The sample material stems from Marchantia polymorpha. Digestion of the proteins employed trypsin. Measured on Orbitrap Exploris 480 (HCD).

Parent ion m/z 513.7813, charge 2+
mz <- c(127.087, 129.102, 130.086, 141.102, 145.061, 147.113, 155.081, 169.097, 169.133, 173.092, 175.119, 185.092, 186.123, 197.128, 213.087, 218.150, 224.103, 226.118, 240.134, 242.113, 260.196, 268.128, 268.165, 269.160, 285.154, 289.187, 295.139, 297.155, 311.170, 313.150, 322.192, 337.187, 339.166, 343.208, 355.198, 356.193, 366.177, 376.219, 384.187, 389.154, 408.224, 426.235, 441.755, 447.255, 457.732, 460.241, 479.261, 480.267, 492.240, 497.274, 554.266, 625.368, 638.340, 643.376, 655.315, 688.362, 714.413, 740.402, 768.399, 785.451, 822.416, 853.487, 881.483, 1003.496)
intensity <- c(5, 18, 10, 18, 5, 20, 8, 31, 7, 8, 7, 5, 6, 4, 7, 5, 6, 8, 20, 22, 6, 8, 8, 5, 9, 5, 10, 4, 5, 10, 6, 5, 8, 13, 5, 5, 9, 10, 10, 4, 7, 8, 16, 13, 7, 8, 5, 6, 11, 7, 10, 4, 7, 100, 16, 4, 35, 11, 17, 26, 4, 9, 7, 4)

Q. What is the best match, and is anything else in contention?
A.
* SGPAAPVASAAK: 99%

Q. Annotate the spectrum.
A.
* 127.087 = int GP-CO
* 129.102 = y1-H2O
* 130.086 = y1-NH3
* 141.102 = int PA-CO
* 145.061 = b2
* 147.113 = y1
* 155.081 = int GP
* 169.097 = int PA
* 169.133 = int PV-CO
* 197.128 = int PV
* 218.150 = y2
* 224.103 = b3-H2O
* 226.118 = int GPA
* 240.134 = int PAA
* 242.113 = b3
* 268.165 = int APV
* 285.154 = a4
* 289.187 = y3
* 295.139 = b4-H2O
* 297.155 = int GPAA
* 313.150 = b4
* 322.192 = y7++
* 337.187 = int PAAP
* 355.198 = int PVAS
* 356.193 = a5
* 366.177 = b5-H2O
* 376.219 = y4
* 384.187 = b5
* 426.235 = int PVASA
* 441.755 = y10++
* 447.255 = y5
* 497.274 = int PVASAA
* 625.368 = y7-H2O
* 643.376 = y7
* 714.413 = y8
* 785.451 = y9

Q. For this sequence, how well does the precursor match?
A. The error is -2.4 ppm relative to the theoretical m/z of 513.7826.

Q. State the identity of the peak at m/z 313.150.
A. The ion observed at m/z 313.150 is b4. It represents the first 4 residues (SGPA), charge 1+.